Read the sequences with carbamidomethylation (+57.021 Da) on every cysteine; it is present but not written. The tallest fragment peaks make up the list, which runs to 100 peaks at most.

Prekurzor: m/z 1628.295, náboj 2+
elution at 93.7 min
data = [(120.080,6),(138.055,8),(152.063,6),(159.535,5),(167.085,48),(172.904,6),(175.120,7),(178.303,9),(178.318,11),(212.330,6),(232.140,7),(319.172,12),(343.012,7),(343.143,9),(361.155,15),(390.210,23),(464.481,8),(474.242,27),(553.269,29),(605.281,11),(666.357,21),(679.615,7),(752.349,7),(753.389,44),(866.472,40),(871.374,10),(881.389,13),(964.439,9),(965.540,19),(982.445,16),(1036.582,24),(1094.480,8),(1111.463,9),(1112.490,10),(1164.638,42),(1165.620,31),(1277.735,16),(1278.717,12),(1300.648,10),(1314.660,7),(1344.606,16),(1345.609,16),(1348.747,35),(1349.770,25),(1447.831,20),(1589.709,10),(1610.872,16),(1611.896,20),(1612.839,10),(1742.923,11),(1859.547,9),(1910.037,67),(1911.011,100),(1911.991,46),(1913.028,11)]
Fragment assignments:
175.120  y1 +R
232.140  y2 +G
319.172  y3 +S
390.210  y4 +A
553.269  y5 +Y
666.357  y6 +L
753.389  y7 +S
866.472  y8 +L
965.540  y9 +V
1036.582  y10 +A
1164.638  y11 +Q
1277.735  y12 +I
1348.747  y13 +A
1447.831  y14 +V
1610.872  y15 +Y
361.155  b3 +MTQ
474.242  b4 +I
605.281  b5 +M
752.349  b6 +F
881.389  b7 +E
343.143  b3-H2O
120.080  F immonium
Potential peptides:
1. MTQIMFEAFNTP(+15.99)AM(+15.99)YVAIQAVLSLYASGR, probability 55%
2. MTQIM(+15.99)FEAFNTPAM(+15.99)YVAIQAVLSLYASGR, probability 40%
Too few site-determining ions to place the modification firmly.
Protein: Beta-actin-like protein 2 (ACTBL2, Q562R1); Taxon: Homo sapiens

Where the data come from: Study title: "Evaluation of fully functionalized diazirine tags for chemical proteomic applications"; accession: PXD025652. The sample is from Homo sapiens. The peptides come from proteins digested with trypsin. How were the spectra acquired? On Orbitrap Fusion Lumos, using HCD.